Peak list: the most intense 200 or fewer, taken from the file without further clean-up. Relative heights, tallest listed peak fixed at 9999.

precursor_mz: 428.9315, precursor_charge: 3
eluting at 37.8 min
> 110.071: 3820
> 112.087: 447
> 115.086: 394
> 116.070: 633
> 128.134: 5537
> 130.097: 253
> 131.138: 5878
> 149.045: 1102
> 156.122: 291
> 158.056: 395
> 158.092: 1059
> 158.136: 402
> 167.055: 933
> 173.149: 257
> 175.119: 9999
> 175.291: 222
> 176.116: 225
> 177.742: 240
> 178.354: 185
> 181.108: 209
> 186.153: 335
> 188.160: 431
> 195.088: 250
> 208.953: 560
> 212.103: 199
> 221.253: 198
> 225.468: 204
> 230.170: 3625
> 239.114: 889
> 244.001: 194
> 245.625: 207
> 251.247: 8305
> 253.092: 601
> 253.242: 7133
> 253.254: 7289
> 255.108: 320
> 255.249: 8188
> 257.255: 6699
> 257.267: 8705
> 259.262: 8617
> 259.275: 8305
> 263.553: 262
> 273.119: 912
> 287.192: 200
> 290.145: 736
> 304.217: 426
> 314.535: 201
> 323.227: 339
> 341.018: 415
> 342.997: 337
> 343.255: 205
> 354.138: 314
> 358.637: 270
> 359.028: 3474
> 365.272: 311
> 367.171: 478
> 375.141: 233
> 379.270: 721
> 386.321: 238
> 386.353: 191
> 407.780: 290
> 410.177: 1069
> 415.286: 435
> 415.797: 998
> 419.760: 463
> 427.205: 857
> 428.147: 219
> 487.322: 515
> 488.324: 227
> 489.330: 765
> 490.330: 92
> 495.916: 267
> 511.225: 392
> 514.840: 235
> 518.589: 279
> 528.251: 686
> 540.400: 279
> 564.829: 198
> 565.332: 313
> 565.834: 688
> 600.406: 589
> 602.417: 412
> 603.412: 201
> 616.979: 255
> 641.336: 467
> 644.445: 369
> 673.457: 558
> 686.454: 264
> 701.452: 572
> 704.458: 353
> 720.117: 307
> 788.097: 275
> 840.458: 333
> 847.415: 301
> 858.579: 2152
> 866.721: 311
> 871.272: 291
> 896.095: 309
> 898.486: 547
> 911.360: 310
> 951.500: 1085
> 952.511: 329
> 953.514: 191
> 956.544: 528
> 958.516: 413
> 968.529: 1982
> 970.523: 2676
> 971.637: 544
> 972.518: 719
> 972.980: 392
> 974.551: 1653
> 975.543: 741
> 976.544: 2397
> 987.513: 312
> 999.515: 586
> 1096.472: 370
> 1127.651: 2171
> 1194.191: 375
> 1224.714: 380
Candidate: [TMT6plex]-GK[TMT6plex]LTHDR, 0.99
Monoisotopic mass: 1283.7716 Da | Explained intensity: 26% | Bond coverage: 6 of 6 | From protein: Vitellinogen open beta-sheet domain-containing protein (MGAL_10B011716, A0A8B6HL13) | Position in protein: 1061-1067 | Taxon: Mytilus galloprovincialis | Measured neutral mass: 1283.773 Da | Order taken from the database: none
Peak assignments: 110.071 = H immonium; 112.087 = R-NH3 immonium; 128.134 = tag reporter; 131.138 = tag reporter; 158.092 = y1-NH3+; 175.119 = y1+; 230.170 = intact tag; 273.119 = y2-NH3+; 287.192 = b1+; 290.145 = y2+; 379.270 = b3++; 410.177 = y3-NH3+; 427.205 = y3+; 511.225 = y4-NH3+; 528.251 = y4+; 641.336 = y5+; 644.445 = b2+; 858.579 = b4+

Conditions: This sample is of Mytilus galloprovincialis origin. Protease used: trypsin. MS instrument: LTQ Orbitrap Elite.